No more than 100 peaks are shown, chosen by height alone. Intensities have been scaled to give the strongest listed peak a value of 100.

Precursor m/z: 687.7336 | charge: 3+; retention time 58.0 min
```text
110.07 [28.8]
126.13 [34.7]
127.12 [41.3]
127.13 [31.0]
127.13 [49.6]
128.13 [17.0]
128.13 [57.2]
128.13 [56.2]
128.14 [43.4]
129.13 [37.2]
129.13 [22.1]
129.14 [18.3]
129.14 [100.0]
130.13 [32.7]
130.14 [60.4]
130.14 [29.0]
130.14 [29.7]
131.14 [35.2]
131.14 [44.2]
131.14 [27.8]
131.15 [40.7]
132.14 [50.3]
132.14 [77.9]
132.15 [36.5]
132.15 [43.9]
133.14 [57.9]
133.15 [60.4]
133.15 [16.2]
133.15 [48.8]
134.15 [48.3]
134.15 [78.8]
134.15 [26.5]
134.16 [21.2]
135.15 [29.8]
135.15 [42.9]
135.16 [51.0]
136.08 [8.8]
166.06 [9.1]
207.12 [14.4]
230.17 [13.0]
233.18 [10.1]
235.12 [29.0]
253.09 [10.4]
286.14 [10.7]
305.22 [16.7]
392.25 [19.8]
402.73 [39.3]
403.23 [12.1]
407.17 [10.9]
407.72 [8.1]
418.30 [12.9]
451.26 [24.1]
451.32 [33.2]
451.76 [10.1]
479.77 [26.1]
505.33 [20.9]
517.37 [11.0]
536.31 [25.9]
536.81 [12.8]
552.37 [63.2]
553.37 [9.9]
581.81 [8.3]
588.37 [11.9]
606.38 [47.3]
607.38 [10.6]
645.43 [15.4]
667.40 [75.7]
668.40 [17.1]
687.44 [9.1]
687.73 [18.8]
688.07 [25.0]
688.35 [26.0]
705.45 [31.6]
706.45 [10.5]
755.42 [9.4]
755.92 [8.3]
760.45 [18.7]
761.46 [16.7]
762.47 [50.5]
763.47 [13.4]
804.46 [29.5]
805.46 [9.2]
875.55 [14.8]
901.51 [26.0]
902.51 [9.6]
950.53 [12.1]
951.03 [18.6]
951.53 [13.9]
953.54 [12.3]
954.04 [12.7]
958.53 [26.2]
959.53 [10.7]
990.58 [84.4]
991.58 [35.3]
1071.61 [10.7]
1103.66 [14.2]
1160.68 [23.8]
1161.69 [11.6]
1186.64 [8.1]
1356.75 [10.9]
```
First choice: (+304.21)-SLTVGLDLGPHDTK(+304.21) (99%)
Modifications: a TMTpro tag on the N-terminus and a TMTpro tag on K14 | Molecular formula: C79[13C]14H155N19[15N]4O28 | Error: +1.3 ppm | Protein match: Golgi-specific brefeldin A-resistance guanine nucleotide exchange factor 1 (GBF1, Q92538) | Location: 1375-1388 | Species: Homo sapiens | Specificity: one end was not made by the enzyme | Residues whose order the peaks leave open: none
Matched peaks: 129.14 = reporter ion, 990.58 = b7+, 134.15 = reporter ion, 132.14 = reporter ion, 667.40 = y3+, 552.37 = y2+, 133.15 = reporter ion, 130.14 = reporter ion, 133.14 = reporter ion, 128.13 = reporter ion, 128.13 = reporter ion, 135.16 = reporter ion, 762.47 = b5+, 132.14 = reporter ion, 127.13 = reporter ion, 133.15 = reporter ion, 134.15 = reporter ion, 606.38 = b3+, 131.14 = reporter ion, 132.15 = reporter ion, 128.14 = reporter ion, 135.15 = reporter ion, 127.12 = reporter ion, 131.15 = reporter ion, 402.73 = y4++, 129.13 = reporter ion, 132.15 = reporter ion, 991.58 = b7+ isotope, 131.14 = reporter ion, 126.13 = reporter ion, 451.32 = y1+, 130.13 = reporter ion, 705.45 = b4+, 127.13 = reporter ion, 135.15 = reporter ion, 130.14 = reporter ion, 804.46 = y4+, 130.14 = reporter ion, 235.12 = internal-PH, 110.07 = H immonium, 131.14 = reporter ion, 134.15 = reporter ion, 958.53 = y6+, 479.77 = y6++, 901.51 = y5+, 536.31 = y7++, 688.07 = precursor+++ isotope, 451.26 = y5++, 1160.68 = b9+, 129.13 = reporter ion, 134.16 = reporter ion, 505.33 = b2+, 392.25 = b1+, 687.73 = precursor+++, 129.14 = reporter ion, 668.40 = y3+ isotope, 128.13 = reporter ion, 305.22 = intact tag, 133.15 = reporter ion, 875.55 = b6+, 207.12 = internal-PH-CO, 1103.66 = b8+, 763.47 = b5+ isotope, 536.81 = y7++ isotope, 403.23 = y4++ isotope, 588.37 = b3-H2O+, 1161.69 = b9+ isotope, 1356.75 = y10+, 407.17 = internal-GPHD, 1071.61 = y7+, 286.14 = internal-GLD, 959.53 = y6+ isotope, 607.38 = b3+ isotope, 706.45 = b4+ isotope, 253.09 = internal-HD, 451.76 = y5++ isotope, 553.37 = y2+ isotope, 902.51 = y5+ isotope, 755.42 = b12++, 805.46 = y4+ isotope, 755.92 = b12++ isotope, 1186.64 = y8+

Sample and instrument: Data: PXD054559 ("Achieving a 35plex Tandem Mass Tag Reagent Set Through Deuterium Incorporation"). Species sampled: Homo sapiens. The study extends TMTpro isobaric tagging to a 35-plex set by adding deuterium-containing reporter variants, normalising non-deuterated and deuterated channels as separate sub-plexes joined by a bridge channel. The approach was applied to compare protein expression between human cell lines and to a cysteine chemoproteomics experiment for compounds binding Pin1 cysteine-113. The digestion used trypsin. Fragmentation method: HCD.